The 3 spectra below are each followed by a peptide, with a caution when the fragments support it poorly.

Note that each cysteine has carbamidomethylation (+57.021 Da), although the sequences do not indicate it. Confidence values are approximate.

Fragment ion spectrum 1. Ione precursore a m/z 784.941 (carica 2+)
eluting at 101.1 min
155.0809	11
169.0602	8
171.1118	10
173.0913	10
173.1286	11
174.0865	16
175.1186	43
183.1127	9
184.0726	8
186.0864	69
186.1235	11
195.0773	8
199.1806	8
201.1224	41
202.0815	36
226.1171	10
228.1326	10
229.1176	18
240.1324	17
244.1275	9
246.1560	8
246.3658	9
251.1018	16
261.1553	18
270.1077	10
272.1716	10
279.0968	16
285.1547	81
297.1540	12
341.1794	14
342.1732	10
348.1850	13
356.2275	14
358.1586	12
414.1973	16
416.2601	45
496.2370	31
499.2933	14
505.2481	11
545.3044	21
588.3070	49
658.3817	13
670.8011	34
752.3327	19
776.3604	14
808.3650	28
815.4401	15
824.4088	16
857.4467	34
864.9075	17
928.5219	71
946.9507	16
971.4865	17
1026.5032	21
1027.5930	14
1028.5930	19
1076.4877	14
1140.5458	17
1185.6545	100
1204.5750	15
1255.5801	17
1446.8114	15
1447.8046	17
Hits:
1) VANVGTVLQVGDGIAR (prob. 99%)
Mods: none; Explained intensity: 33%; Order not fixed by the main ion series: V1-A2, G5-T6, Q9-V10, G11-D12, G13-I14
Assigned peaks:
175.1186 y1
246.1560 y2
416.2601 y4
588.3070 y6
815.4401 y8
928.5219 y9
1027.5930 y10
1185.6545 y12
171.1118 b2
285.1547 b3

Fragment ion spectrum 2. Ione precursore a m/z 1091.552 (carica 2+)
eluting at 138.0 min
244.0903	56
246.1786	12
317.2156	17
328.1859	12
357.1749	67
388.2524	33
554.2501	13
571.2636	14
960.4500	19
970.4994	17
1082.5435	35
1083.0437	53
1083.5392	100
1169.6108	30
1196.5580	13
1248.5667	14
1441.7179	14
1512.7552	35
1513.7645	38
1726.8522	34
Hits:
1) QDIVDVAASNPDFSTLVAAVK + a sodium ion in place of a proton (+21.982 Da) (site open) (prob. 90%)
Assigned peaks:
246.1786 y2
317.2156 y3
388.2524 y4
1169.6108 y11
1441.7179 y14
1512.7552 y15
1726.8522 y17
244.0903 b2
357.1749 b3
571.2636 b5
1082.5435 prec-H2O 2+
1083.0437 prec-NH3 2+
328.1859 internal DIV
1083.5392 prec-NH3 2+ M+1
1513.7645 y15 M+1

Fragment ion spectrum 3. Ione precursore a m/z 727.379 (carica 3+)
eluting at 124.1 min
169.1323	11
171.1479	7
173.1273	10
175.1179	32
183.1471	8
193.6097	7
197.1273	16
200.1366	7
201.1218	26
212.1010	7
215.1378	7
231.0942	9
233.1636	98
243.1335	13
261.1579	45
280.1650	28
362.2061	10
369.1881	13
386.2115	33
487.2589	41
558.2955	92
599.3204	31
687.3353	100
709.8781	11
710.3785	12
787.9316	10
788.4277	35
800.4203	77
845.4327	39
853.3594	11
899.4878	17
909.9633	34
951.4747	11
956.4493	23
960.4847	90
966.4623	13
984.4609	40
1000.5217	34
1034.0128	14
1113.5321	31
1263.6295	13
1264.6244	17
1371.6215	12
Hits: no peptide assigned

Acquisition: Protease for the digest: trypsin. The measurements were made on Q Exactive.